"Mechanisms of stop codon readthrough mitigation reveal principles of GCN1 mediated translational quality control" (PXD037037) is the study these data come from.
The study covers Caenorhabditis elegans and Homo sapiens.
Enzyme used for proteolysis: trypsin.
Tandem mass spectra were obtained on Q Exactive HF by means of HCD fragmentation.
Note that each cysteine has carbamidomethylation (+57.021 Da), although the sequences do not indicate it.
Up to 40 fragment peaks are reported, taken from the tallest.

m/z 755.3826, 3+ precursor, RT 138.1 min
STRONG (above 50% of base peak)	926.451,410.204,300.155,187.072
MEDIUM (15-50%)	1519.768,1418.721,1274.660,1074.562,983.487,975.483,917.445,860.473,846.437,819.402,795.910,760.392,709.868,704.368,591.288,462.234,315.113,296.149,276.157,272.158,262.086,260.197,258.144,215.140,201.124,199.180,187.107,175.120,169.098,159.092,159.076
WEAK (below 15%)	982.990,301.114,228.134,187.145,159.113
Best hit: GELICTATGSSLVDRLEWEK 0.99
Mods: only the fixed ones
Elemental formula: C97H158N26O34S
Precursor mass error: +4.6 ppm
Cleavages seen: 15 of 19
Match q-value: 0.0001
Source protein: Basement membrane proteoglycan (unc-52, Q06561)
Residues: 2095-2114
Protein's organism: Caenorhabditis elegans
Precursor neutral mass: 2263.126 Da
Stretches of unproven order: G1-E2, G9-S10, S11-L12, E19-K20
Peak annotations: {"300.16": "b3", "187.07": "b2", "926.45": "y16++", "846.44": "y15++", "760.39": "y13++", "159.08": "a2", "201.12": "internal-SL", "462.23": "y3", "795.91": "y14++", "1418.72": "y12", "983.49": "y17++ iso1", "258.14": "y2-H2O", "860.47": "y6", "159.09": "imm W", "272.16": "a3", "917.45": "y16-H2O++", "276.16": "y2", "591.29": "y4", "709.87": "y12++", "1074.56": "y8", "1519.77": "y13", "262.09": "internal-CT", "1274.66": "y10", "975.48": "y7", "704.37": "y5", "982.99": "y17++"}